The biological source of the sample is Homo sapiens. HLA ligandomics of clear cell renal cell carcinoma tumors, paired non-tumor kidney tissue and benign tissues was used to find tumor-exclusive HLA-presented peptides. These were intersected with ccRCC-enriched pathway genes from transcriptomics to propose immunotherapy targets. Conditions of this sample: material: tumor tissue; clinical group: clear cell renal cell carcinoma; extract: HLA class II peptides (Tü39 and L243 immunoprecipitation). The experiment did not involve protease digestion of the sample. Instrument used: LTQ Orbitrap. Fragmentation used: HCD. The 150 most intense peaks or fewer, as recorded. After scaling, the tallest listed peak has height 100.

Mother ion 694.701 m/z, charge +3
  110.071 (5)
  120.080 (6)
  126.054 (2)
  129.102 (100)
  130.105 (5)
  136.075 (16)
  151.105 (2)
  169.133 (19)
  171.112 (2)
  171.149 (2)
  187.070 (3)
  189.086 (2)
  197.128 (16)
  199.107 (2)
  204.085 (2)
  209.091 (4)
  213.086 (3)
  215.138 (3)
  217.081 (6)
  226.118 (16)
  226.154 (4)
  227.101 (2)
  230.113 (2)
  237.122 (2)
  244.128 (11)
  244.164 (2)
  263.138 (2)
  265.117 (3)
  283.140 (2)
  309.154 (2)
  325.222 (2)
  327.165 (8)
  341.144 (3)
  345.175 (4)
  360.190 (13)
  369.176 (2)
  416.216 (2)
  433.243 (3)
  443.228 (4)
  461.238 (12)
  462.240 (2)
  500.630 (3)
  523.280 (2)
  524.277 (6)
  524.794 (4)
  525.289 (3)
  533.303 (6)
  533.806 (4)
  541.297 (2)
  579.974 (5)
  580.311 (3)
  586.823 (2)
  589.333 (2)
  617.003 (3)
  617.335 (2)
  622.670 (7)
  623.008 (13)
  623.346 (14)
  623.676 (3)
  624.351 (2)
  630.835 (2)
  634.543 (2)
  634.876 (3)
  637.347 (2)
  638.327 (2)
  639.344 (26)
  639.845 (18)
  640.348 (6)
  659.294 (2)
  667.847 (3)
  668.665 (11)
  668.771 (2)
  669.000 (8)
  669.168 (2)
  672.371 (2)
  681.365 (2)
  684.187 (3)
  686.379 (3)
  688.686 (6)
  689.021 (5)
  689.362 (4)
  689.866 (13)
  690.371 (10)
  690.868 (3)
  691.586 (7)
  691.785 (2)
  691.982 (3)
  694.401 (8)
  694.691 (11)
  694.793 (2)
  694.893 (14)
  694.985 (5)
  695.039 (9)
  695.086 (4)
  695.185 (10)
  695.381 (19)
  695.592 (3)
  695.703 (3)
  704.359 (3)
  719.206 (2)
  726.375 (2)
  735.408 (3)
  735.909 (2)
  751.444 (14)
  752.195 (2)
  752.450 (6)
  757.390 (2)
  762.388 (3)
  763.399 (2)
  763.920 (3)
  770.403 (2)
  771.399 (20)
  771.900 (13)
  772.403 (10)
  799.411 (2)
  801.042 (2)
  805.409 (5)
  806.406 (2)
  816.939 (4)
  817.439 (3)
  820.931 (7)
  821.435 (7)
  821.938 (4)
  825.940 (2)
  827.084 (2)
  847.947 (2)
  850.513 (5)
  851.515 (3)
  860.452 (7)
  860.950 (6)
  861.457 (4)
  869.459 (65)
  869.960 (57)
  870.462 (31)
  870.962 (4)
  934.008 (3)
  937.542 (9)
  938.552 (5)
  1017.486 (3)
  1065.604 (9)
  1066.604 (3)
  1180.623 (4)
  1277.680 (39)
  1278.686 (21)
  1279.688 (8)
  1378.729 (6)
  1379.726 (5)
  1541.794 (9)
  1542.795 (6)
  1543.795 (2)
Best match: TDKPVYTPDQSVKVRVYS
Assignment confidence: almost certain
Chemical formula: C93H148N24O30; Share of listed intensity explained: 64%; Bond coverage: 12 of 17; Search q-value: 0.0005; Observed mass: 2081.081 Da
Fragment assignments:
136.08: immonium Y
169.13: int PV-CO
171.11: int TP-CO
189.09: a2
197.13: int PV
199.11: int TP
213.09: int PD
217.08: b2
226.15: int KP
237.12: int YT-CO
244.13: int DK
263.14: int VY
265.12: int YT
325.22: int KPV
327.17: b3-H2O
341.14: int PDQ
345.18: b3
360.19: int PVY
461.24: int PVYT
462.24: int PVYT 13C
523.28: b5-H2O
524.28: y4
524.79: y9-NH3++
533.30: y9++
533.81: y9++ 13C
541.30: b5
579.97: y15+++
580.31: y15+++ 13C
622.67: y16+++
623.01: y16+++ 13C
623.35: y16+++ 13C2
623.68: y16+++ 13C3
630.84: y11-NH3++
639.34: y11++
639.85: y11++ 13C
640.35: y11++ 13C2
689.87: y12++
690.37: y12++ 13C
690.87: y12++ 13C2
704.36: b6
751.44: y6
752.45: y6 13C
762.39: y13-H2O++
771.40: y13++
771.90: y13++ 13C
772.40: y13++ 13C2
805.41: b7
806.41: b7 13C
820.93: y14++
821.44: y14++ 13C
821.94: y14++ 13C2
850.51: y7
851.52: y7 13C
860.45: y15-H2O++
860.95: y15-H2O++ 13C
861.46: y15-H2O++ 13C2
869.46: y15++
869.96: y15++ 13C
870.46: y15++ 13C2
870.96: y15++ 13C3
937.54: y8
938.55: y8 13C
1017.49: b9
1065.60: y9
1066.60: y9 13C
1180.62: y10
1277.68: y11
1278.69: y11 13C
1279.69: y11 13C2
1378.73: y12
1379.73: y12 13C
1541.79: y13
1542.80: y13 13C
1543.80: y13 13C2